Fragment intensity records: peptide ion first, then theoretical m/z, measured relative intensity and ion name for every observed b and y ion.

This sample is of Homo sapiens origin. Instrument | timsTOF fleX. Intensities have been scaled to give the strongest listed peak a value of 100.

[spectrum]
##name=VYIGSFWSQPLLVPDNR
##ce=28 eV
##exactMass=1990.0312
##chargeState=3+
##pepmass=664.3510
Product m/z    I(rel) %  assignment
    413.743          58        y7++
    462.269          54        y8++
    501.242          85          y4
    520.277          63          b5
    600.310         100          y5
    667.345          23          b6
    713.394          76          y6
    808.415          80       y14++
    853.424          26          b7
    923.531          22          y8
   1138.621          17         y10
   1490.804          27         b13

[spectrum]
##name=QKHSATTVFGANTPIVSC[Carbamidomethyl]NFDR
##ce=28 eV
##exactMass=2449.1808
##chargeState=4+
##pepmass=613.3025
Product m/z    I(rel) %  assignment
    427.230         100        b8++
    437.214          38          y3
    449.198          74        y7++
    481.252          53          b4
    551.257          36          y4
    552.289          39          b5
    554.266          52        y9++
    564.793          39       b11++
    621.815          80       b12++
    672.339          75       b13++
    711.288          36          y5
    720.865          46       b14++
    754.384          41          b7
    777.407          36       b15++
    798.320          48          y6
    826.941          47       b16++
    853.453           7          b8
    897.388          72          y7
   1107.525          18          y9
   1128.580          41         b11

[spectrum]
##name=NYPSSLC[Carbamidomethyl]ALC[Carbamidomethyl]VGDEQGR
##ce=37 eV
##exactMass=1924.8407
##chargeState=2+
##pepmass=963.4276
Product m/z    I(rel) %  assignment
    360.199          66          y3
    661.290         100          y6
    760.358          30          y7
    893.382          86          b8
   1006.466          61          b9
   1104.510          30         y10
   1166.497          14         b10
   1264.541          33         y11
   1377.625          13         y12

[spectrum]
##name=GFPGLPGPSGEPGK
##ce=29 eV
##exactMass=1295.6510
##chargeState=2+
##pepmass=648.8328
Product m/z    I(rel) %  assignment
    301.187          37          y3
    359.171          26          b4
    472.255          62          b5
    487.251          32          y5
    569.308          23          b6
    671.336          65          y7
    728.357           8          y8
    825.410         100          y9
    867.436          41         b10
    938.494          34         y10
    995.516          37         y11
    996.479          34         b11
   1092.568          13         y12
   1150.553          27         b13